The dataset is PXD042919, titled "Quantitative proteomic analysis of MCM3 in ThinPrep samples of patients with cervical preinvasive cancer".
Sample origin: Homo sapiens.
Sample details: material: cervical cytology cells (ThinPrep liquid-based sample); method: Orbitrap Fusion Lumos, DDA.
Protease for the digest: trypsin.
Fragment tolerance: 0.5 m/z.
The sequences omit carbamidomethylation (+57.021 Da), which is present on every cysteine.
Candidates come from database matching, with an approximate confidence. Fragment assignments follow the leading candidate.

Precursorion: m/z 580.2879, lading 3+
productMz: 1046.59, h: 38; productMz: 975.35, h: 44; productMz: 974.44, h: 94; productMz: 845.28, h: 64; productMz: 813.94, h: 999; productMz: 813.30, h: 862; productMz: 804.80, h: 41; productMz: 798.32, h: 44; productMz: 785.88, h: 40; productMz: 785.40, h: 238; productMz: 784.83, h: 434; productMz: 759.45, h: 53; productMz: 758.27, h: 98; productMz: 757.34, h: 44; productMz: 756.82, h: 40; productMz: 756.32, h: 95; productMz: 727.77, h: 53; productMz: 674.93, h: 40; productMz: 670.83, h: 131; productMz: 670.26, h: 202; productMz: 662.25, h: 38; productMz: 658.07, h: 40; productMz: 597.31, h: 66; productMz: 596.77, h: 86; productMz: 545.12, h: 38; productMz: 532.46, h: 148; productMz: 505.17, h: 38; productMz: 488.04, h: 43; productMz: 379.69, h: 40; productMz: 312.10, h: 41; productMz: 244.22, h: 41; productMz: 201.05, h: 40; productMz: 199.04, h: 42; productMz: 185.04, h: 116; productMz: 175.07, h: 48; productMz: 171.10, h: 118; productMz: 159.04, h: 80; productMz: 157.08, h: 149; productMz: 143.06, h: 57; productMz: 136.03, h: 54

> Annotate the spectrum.
175.07 y1+ +R, 532.46 y8++, 596.77 y9++ +E, 670.26 y10++ +F, 727.77 y11++ +D, 756.32 y12++ +G, 784.83 y13++ +G, 813.30 y14++ +G, 171.10 b2+ +LG, 157.08 y1-H2O+, 1046.59 y8-NH3+

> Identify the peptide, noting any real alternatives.
LGGGDFETFENLRQR (99%)

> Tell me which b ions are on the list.
b2.

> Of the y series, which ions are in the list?
y1, y8, y9, y10, y11, y12, y13 and y14.

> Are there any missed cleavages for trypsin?
The number of missed sites is 1: after R13.